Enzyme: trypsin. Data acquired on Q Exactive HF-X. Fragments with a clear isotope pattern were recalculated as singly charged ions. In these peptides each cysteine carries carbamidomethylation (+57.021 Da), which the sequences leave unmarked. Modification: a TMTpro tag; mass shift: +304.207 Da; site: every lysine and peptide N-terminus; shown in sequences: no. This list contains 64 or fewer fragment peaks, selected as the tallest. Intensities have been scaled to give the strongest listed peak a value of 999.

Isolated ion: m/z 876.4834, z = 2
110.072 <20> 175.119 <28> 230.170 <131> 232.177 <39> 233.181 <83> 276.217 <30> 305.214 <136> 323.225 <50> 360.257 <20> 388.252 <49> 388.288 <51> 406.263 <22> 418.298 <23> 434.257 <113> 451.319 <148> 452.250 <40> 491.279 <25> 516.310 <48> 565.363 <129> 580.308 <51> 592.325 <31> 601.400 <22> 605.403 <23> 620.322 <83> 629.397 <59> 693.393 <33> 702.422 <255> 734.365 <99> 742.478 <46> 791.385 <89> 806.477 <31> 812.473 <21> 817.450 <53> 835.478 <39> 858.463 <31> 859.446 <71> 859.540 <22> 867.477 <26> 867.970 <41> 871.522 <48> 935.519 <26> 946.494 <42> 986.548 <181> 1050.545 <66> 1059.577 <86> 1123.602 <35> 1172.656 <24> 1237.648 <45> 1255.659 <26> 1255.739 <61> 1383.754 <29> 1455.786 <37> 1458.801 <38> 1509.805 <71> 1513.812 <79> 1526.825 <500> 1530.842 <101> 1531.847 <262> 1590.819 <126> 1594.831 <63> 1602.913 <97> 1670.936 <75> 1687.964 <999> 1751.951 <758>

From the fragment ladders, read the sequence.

The neutral mass of the precursor (m/z 876.4834, 2+) is 1750.952 Da.

The y ladder begins at 19.018 (water plus a proton) and is read from the C-terminus:
y1 451.319: +432.301 = K(+304.21)
y2 565.363: +114.044 = N
y3 702.422: +137.059 = H
y4 817.450: +115.028 = D
y5 946.494: +129.044 = E
y6 1059.577: +113.083 = L/I
y7 1172.656: +113.079 = L/I
Difference between MH+ and the last y ion: 579.30 = a gap consistent with M(+15.99) + Q, after taking off the terminal +304.21

b ladder from the N-terminus, baseline proton = 1.007:
b1 452.250: +451.243 = M(+15.99) with the terminal +304.21
b2 580.308: +128.058 = Q
b3 693.393: +113.085 = L/I
b4 806.477: +113.084 = L/I
b5 935.519: +129.042 = E
b6 1050.545: +115.026 = D
Remainder from the last b ion to MH+ minus water: 683.40 = a gap (residues unknown)

M(+15.99)QILEDHNK matches; calculated mass 1750.953 Da. Note that the steps do not separate L from I.

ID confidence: confident, 99%
Ions assigned: 110.072: imm(H); 305.214: whole tag; 451.319: y1; 452.250: b1; 516.310: b2-CH4SO; 565.363: y2; 580.308: b2; 629.397: b3-CH4SO; 693.393: b3; 702.422: y3; 742.478: b4-CH4SO; 806.477: b4; 817.450: y4; 867.477: precursor-H2O++; 867.970: precursor-NH3++; 871.522: b5-CH4SO; 935.519: b5; 946.494: y5; 986.548: b6-CH4SO; 1050.545: b6; 1059.577: y6; 1123.602: b7-CH4SO; 1172.656: y7; 1237.648: b8-CH4SO; 1751.951: precursor